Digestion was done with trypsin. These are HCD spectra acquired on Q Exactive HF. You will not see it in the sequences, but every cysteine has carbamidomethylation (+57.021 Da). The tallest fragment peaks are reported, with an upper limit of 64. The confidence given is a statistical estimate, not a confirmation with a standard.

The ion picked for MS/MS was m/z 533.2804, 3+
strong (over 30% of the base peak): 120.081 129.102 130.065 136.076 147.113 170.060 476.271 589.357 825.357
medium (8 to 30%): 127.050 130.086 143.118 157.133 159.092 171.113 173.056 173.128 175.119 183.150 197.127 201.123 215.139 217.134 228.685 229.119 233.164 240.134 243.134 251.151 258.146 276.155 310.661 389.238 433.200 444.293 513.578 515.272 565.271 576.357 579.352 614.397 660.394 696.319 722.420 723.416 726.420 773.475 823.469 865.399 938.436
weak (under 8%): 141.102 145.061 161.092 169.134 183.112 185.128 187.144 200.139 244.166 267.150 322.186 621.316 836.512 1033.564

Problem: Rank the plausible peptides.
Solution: {"GDALHAMELALSLEK": 0.99}

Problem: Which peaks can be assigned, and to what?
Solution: y1-H2O = 129.10 | b8 = 825.36 | y5 = 589.36 | y1 = 147.11 | y4 = 476.27 | y6 = 660.39 | y2-H2O = 258.15 | b6 = 565.27 | b7 = 696.32 | y1-NH3 = 130.09 | b9 = 938.44 | y2 = 276.16 | y3 = 389.24 | b2 = 173.06 | y7 = 773.48 | y9 = 1033.56 | y6-NH3^2 = 322.19 | a2 = 145.06

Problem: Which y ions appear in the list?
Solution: y1, y2, y3, y4, y5, y6, y7 and y9.

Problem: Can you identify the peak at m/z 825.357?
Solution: The m/z 825.357 peak is b8, meaning the first 8 residues (GDALHAME), charge 1+.

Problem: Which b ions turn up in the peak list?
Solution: b2, b6, b7, b8 and b9.